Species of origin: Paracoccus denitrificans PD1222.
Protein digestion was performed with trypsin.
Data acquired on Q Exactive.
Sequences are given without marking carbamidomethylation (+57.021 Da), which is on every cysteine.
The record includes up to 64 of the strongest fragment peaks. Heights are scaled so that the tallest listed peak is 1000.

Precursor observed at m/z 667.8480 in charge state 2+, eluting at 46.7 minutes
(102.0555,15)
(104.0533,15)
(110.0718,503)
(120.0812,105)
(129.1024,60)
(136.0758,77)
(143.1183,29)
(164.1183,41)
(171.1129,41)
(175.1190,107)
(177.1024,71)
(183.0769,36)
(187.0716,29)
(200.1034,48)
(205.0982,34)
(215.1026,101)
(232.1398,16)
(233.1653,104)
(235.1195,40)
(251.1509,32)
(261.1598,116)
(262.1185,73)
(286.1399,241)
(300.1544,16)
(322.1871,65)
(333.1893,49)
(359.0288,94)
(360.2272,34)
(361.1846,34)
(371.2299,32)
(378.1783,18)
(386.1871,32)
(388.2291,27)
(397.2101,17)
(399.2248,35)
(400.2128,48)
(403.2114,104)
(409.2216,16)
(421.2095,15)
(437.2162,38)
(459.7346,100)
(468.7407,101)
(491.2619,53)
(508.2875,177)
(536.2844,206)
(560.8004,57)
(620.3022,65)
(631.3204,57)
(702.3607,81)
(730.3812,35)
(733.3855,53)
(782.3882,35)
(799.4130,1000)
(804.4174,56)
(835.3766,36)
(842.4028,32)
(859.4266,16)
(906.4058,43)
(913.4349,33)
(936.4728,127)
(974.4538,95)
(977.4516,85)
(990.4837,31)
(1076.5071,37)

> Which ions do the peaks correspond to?
175.1190: y1 +R, 403.2114: y3 +PM, 702.3607: y6 +GLE, 799.4130: y7 +P, 400.2128: y7^2, 936.4728: y8 +H, 468.7407: y8^2, 560.8004: y10^2 +AL, 215.1026: b2 +VD, 286.1399: b3 +A, 399.2248: b4 +L, 536.2844: b5 +H, 386.1871: y3-NH3, 782.3882: y7-NH3, 459.7346: y8-H2O^2, 371.2299: a4, 508.2875: a5, 143.1183: internal-GL-CO, 171.1129: internal-GL, 187.0716: internal-DA, 235.1195: internal-HP, 251.1509: internal-LH, 300.1544: internal-DAL, 322.1871: internal-ALH, 397.2101: internal-PGLE, 437.2162: internal-DALH, 102.0555: imm E, 104.0533: imm M, 110.0718: imm H

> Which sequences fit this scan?
VDALHPGLEPMR
Probability correct: 0.99
Other candidates: -
Probable co-eluting peptide: LFVAANNM[Oxidation]VGER (2+, m/z 668.84): 261.1598: b2, 360.2272: b3, 361.1846: y3, 835.3766: y7, 906.4058: y8, 977.4516: y9